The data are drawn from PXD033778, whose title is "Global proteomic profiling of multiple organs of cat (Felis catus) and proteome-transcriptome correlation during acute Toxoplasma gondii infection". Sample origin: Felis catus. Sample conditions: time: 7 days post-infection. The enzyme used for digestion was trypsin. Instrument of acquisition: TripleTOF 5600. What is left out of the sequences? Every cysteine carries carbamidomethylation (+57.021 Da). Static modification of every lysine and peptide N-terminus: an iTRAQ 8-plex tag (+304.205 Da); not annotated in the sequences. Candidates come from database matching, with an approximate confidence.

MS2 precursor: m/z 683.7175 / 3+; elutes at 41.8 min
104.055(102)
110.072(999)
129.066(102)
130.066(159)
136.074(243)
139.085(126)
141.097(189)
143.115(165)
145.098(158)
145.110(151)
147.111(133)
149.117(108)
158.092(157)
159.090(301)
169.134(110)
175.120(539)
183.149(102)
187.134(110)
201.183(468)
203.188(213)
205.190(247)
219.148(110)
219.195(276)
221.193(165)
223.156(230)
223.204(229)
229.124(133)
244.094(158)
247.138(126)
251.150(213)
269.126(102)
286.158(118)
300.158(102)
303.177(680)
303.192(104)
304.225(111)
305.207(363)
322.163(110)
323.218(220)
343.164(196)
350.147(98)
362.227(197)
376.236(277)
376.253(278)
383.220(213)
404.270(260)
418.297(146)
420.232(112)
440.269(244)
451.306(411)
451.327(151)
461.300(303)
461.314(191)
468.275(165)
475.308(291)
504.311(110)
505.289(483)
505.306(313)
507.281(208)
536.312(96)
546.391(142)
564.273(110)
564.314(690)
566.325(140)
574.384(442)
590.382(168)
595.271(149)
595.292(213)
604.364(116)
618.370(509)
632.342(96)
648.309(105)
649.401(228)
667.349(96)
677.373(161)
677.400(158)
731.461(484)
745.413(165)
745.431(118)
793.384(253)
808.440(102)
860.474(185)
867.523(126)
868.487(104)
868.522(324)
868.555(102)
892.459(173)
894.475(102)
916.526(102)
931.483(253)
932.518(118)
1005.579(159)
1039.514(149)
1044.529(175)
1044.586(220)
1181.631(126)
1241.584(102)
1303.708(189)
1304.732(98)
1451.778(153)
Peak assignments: 175.120: y1; 303.177: y2; 632.342: y5; 745.413: y6; 931.483: y8; 1044.586: y9; 1181.631: y10; 376.253: b1; 505.289: b2; 618.370: b3; 731.461: b4; 868.522: b5; 1005.579: b6; 1304.732: b9; 158.092: y1-NH3; 590.382: a3; 300.158: internal-LAD; 110.072: immonium H
First choice: AEIIHHLADLLTDQR (confidence 0.99)
Modifications: only the fixed ones
Intensity explained: 28%
Bonds covered: 11 of 14
Measured neutral mass: 2048.131 Da
Order taken from the database: A8-D9, L11-D13